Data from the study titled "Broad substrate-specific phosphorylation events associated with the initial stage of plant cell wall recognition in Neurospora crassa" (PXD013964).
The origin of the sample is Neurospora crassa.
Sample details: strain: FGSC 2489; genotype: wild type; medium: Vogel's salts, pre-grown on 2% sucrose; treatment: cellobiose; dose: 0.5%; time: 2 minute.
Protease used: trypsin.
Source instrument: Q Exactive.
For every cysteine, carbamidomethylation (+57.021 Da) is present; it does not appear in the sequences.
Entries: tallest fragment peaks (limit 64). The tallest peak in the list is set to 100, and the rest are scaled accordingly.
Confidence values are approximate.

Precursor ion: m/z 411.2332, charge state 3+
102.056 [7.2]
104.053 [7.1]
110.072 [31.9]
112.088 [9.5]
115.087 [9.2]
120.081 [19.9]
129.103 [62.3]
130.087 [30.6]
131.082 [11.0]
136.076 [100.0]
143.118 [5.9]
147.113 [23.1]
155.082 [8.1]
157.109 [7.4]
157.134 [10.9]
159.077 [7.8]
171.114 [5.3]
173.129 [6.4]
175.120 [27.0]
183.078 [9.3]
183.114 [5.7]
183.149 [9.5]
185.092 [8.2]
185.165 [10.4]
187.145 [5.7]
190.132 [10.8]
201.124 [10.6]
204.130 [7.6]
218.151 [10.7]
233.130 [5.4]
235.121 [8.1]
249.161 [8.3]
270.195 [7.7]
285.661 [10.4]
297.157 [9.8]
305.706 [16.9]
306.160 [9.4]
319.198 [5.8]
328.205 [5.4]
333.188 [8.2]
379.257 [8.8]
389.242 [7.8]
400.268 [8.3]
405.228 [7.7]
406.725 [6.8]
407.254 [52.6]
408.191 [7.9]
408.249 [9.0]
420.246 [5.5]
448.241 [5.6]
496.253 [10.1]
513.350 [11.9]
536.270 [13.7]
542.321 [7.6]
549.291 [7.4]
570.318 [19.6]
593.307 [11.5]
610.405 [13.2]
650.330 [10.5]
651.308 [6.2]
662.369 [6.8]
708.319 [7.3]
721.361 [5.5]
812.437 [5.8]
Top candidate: RLHYLETTAK
Reliability: 0.99
Other candidates: none close
Chemical formula: C55H90N16O16
Mass error: +4.6 ppm
Intensity explained: 55%
Bonds covered: 8 of 9
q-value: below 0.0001
Organism: Neurospora crassa
Ions assigned:
  147.113 y1
  218.151 y2
  319.198 y3
  420.246 y4
  549.291 y5
  662.369 y6
  270.195 b2
  407.254 b3
  204.130 b3^2
  570.318 b4
  285.661 b4^2
  812.437 b6
  406.725 b6^2
  129.103 y1-18
  130.087 y1-17
  201.124 y2-17
  389.242 b3-18
  448.241 b7-18^2
  379.257 a3
  542.321 a4
  405.228 prec-18^3
  102.056 immonium E
  110.072 immonium H
  112.088 immonium R-17
  136.076 immonium Y